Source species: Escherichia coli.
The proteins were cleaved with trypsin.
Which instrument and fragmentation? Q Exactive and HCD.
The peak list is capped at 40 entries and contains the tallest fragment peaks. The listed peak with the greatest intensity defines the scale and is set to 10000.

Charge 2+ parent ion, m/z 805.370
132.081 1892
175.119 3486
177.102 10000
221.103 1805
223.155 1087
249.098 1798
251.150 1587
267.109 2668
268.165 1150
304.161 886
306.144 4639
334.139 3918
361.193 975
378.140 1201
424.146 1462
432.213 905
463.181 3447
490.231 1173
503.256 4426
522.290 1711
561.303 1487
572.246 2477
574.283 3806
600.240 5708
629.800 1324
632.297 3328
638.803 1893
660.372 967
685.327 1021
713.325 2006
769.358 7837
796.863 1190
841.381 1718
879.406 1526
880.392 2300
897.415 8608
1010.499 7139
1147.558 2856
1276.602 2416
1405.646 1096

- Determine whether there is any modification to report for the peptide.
  Yes, this peptide carries carbamidomethylation on the N-terminus.

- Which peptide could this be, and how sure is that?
  (+57.02)-FEEHLQHEAQER [high]

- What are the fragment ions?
  m/z 177.102: a1
m/z 897.415: y7
m/z 769.358: y6
m/z 1010.499: y8
m/z 600.240: b4
m/z 306.144: a2
m/z 503.256: y4
m/z 334.139: b2
m/z 574.283: y9^2+
m/z 175.119: y1
m/z 463.181: b3
m/z 632.297: y5
m/z 1147.558: y9
m/z 267.109: int EH
m/z 572.246: a4
m/z 1276.602: y10
m/z 880.392: y7-NH3
m/z 713.325: b5
m/z 638.803: y10^2+
m/z 249.098: int EH-H2O
m/z 841.381: b6
m/z 251.150: int HL
m/z 879.406: y7-H2O
m/z 629.800: y10-H2O^2+
m/z 796.863: precursor-NH3^2+
m/z 1405.646: y11
m/z 223.155: int HL-CO
m/z 685.327: a5
m/z 304.161: y2